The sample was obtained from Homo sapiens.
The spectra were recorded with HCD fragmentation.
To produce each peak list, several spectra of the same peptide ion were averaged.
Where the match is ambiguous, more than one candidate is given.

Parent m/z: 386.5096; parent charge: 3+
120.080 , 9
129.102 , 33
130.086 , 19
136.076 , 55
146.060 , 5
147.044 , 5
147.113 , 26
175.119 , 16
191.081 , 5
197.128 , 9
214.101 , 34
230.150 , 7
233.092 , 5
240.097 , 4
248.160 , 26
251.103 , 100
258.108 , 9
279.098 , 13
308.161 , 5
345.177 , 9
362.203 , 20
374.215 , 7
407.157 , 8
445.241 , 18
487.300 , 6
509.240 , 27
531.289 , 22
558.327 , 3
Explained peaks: 147.113 [y_1 +K] | 248.160 [y_2 +T] | 362.203 [y_3 +N] | 509.240 [y_4 +M[Oxidation]] | 279.098 [b_2 +DY] | 407.157 [b_3 +Q] | 129.102 [y_1-18] | 130.086 [y_1-17] | 230.150 [y_2-18] | 345.177 [y_3-17] | 445.241 [y_4-64] | 558.327 [y_5-64] | 251.103 [a_2] | 240.097 [internal QE-18] | 258.108 [internal QE] | 136.076 [imm Y]
Top hit: DYQELM[Oxidation]NTK 99%
Mods: oxidation on M6; Chemical formula: C48H76N12O19S; Theoretical neutral mass: 1156.5070 Da; Matched intensity: 75%; Cleavages seen: 6 of 8; Source protein: Keratin, type II cytoskeletal 1 (KRT1, P04264); Organism: Homo sapiens